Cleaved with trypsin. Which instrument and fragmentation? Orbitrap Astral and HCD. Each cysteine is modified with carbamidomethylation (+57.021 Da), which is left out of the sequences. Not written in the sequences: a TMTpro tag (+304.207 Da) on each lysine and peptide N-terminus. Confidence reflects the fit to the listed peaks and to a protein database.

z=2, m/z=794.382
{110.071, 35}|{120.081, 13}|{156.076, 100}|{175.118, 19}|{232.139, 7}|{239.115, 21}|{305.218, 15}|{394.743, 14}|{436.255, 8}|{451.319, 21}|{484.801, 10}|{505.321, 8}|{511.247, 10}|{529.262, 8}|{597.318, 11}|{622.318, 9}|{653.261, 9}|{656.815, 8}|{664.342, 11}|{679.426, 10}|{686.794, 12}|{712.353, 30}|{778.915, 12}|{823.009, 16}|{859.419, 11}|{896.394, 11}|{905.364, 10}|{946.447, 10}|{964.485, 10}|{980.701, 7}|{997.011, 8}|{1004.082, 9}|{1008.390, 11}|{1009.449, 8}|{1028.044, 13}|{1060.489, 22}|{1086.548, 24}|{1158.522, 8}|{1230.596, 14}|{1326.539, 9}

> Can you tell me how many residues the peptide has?
Length: 11 residues.

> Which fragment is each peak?
156.08 = y1 | 597.32 = b2 | 712.35 = b3 | 859.42 = b4 | 946.45 = b5 | 1060.49 = b6 | 1230.60 = b8 | 239.12 = y2-H2O | 110.07 = Imm-H | 120.08 = Imm-F

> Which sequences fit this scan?
YEDFSNLGTTH (99%)

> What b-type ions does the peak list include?
b2, b3, b4, b5, b6 and b8.

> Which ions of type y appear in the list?
y1.